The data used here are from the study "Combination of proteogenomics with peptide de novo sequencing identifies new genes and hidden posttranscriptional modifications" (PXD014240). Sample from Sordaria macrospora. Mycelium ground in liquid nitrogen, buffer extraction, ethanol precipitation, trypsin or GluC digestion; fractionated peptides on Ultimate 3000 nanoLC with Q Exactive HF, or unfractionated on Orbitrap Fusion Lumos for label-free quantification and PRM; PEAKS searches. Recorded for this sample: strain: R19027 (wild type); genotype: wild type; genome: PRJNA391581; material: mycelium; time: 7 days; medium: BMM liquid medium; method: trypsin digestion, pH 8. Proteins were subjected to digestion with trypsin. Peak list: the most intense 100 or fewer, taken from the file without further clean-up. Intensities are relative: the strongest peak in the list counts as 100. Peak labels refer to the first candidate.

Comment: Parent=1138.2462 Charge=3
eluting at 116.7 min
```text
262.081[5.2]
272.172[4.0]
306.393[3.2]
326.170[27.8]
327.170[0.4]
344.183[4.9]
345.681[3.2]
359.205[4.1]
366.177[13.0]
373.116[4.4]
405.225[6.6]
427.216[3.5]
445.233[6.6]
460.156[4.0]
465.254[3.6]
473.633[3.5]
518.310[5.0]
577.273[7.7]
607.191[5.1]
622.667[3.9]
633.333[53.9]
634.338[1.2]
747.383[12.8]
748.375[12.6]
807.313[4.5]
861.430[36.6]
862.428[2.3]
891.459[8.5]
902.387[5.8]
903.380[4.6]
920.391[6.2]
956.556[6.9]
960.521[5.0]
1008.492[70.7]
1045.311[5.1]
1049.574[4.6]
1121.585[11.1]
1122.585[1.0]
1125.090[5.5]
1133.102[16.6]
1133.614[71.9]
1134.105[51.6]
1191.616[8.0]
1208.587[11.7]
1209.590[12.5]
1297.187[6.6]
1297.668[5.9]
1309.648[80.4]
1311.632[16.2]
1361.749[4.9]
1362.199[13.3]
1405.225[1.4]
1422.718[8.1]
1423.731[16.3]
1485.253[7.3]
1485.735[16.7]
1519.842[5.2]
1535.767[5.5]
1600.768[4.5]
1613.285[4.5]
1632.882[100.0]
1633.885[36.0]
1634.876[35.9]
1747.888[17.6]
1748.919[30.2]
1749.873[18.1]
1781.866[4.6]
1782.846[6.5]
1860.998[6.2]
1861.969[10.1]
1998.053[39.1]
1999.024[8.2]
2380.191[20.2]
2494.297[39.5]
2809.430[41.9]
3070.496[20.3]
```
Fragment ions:
y2	272.17
y3	359.21
y5	577.27
y6^2+	345.68
y7	747.38
y8	861.43
y9	1008.49
y10	1121.59
y11	1208.59
y12	1309.65
y13	1422.72
y15	1632.88
y16	1747.89
y17	1861.00
y18	1998.05
y21^2+	1133.10
y22	2380.19
b3	344.18
b4	445.23
b8	920.39
b25^2+	1362.20
b3-18	326.17
b4-18	427.22
b8-18	902.39
HLD internal	366.18
PAVH internal	405.23
PAVHL internal	518.31
PAVHLD internal	633.33
PAVHLD internal 13C	634.34
y8 13C	862.43
y10 13C	1122.59
y11 13C	1209.59
y15 13C	1633.89
y15 13C2	1634.88
Proposed peptides: {"ITETC[Carbamidomethyl]SEVIDPAVHLDPLITSLFNGLMSSPR": "confident, 99%"}
Modified residues: carbamidomethylation on C5
Chemical formula: C149H242N38O49S2
Mass error: +3.3 ppm
Matched intensity: 58%
Bonds covered: 20 of 30
Protein: Importin-95 (SMACR_05454, A0A8S8ZI08)
Organism: Sordaria macrospora
Precursor neutral mass: 3411.717 Da